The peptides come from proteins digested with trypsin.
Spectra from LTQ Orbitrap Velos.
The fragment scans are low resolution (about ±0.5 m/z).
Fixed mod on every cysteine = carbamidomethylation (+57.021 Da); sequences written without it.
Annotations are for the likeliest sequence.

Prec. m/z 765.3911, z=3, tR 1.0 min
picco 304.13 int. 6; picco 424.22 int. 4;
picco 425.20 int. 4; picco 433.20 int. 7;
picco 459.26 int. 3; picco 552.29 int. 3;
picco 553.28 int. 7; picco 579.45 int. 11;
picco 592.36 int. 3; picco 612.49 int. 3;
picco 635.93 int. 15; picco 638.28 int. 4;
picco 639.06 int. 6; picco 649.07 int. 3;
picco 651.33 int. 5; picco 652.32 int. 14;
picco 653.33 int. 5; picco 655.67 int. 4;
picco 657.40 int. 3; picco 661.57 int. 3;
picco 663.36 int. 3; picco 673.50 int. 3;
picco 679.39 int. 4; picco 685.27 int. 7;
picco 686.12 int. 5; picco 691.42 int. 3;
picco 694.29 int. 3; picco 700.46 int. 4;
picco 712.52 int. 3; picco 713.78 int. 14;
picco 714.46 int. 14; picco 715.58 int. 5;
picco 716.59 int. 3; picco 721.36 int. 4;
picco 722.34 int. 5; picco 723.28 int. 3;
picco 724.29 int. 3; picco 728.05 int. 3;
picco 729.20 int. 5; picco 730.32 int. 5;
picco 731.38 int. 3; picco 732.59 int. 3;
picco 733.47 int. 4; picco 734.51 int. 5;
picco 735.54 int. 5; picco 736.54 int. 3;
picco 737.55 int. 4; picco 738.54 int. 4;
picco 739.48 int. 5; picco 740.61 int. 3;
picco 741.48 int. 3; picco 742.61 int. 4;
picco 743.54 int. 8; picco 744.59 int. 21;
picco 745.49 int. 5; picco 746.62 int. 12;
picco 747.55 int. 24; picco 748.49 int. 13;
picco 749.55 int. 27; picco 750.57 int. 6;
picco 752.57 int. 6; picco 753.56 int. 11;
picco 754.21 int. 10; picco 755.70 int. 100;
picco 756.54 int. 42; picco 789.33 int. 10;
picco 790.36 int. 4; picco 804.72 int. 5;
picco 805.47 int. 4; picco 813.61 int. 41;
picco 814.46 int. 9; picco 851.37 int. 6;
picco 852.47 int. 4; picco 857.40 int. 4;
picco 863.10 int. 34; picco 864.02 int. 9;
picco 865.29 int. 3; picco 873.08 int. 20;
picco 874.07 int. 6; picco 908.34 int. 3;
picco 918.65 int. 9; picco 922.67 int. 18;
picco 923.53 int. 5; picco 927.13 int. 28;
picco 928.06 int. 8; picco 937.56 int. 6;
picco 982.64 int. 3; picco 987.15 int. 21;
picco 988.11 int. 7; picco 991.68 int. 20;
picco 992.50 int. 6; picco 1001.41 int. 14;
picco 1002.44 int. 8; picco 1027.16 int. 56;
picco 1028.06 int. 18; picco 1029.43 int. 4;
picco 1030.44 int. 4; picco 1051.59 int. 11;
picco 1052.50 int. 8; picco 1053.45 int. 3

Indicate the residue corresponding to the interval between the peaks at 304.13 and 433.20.
Delta = 129.07; match: glutamate (E) (residue mass 129.04).

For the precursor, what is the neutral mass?
2293.151 Da; that is (m/z − 1.00728) times 3.

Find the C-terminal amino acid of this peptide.
The residue is arginine (R).

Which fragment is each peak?
1027.16 (y18(2+)); 813.61 (y14(2+)); 863.10 (y15(2+)); 927.13 (y16(2+)); 749.55 (y13(2+)); 987.15 (b18-18(2+)); 744.59 (b14-18(2+)); 991.68 (y17(2+)); 922.67 (b17-18(2+)); 635.93 (y10(2+)); 713.78 (y12(2+)); 652.32 (b6-17); 1001.41 (y8); 579.45 (y9(2+)); 753.56 (b14(2+)); 1051.59 (b19-18(2+)); 789.33 (y6); 1002.44 (y8 isotope); 433.20 (y3); 304.13 (y2); 653.33 (b6-17 isotope); 790.36 (y6 isotope)

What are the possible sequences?
QLAEQVQAGVLRPDQIDEER (prob. 99%)

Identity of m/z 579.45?
m/z 579.45 corresponds to y9(2+), i.e. the last 9 residues (RPDQIDEER), charge 2+.

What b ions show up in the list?
b14.

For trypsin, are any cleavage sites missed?
The peptide contains none.